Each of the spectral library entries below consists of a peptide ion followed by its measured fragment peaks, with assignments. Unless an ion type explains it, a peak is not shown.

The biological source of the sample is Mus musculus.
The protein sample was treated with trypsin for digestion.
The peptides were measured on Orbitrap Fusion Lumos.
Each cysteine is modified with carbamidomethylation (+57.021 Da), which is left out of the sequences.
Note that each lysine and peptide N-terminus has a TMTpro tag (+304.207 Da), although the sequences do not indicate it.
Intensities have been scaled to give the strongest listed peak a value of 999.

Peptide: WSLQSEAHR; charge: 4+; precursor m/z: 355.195
101.07 ... 248 (imm(Q)); 102.06 ... 145 (imm(E)); 110.07 ... 337 (imm(H)); 112.09 ... 47 (imm(R-NH3)); 156.59 ... 121 (y2++); 158.09 ... 76 (y1-NH3)
159.09 ... 999 (imm(W)); 175.12 ... 559 (y1); 192.11 ... 88 (y3++); 247.63 ... 58 (y4-H2O++); 295.15 ... 64 (y2-NH3); 300.15 ... 38 (y5++)
305.21 ... 135 (intact tag); 312.18 ... 235 (y2); 366.19 ... 45 (y3-NH3); 383.22 ... 371 (y3); 425.18 ... 38 (internal-SEAH); 494.25 ... 83 (y4-H2O)
512.26 ... 163 (y4); 581.28 ... 36 (y5-H2O); 582.27 ... 49 (y5-NH3); 599.29 ... 512 (y5); 710.32 ... 215 (y6-NH3); 727.35 ... 71 (y6)
Match probability: 99%

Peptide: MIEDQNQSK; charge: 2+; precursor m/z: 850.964
305.21 ... 520 (intact tag); 436.26 ... 780 (b1); 451.32 ... 999 (y1); 538.36 ... 334 (y2); 678.39 ... 439 (b3); 793.41 ... 858 (b4)
Match probability: 99%

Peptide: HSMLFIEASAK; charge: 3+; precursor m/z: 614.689
102.06 ... 121 (imm(E)); 104.05 ... 283 (imm(M)); 110.07 ... 679 (imm(H)); 120.08 ... 744 (imm(F)); 215.14 ... 112 (internal-IE-CO); 221.64 ... 293 (b1++)
233.16 ... 266 (internal-LF-CO); 243.14 ... 139 (internal-IE); 256.15 ... 394 (b2-H2O++); 261.16 ... 131 (internal-LF); 265.16 ... 999 (b2++); 305.22 ... 354 (intact tag)
321.67 ... 474 (b3-H2O++); 330.68 ... 959 (b3++); 387.22 ... 971 (b4++); 442.28 ... 338 (b1); 451.32 ... 998 (y1); 460.76 ... 289 (b5++)
511.30 ... 240 (b2-H2O); 522.36 ... 352 (y2); 529.31 ... 566 (b2); 609.39 ... 497 (y3); 632.35 ... 154 (a3); 642.34 ... 159 (b3-H2O)
660.35 ... 688 (b3); 680.42 ... 377 (y4); 745.43 ... 121 (a4); 773.43 ... 626 (b4); 791.46 ... 124 (y5-H2O); 809.48 ... 269 (y5)
892.51 ... 103 (a5); 920.51 ... 227 (b5)
Match probability: 99%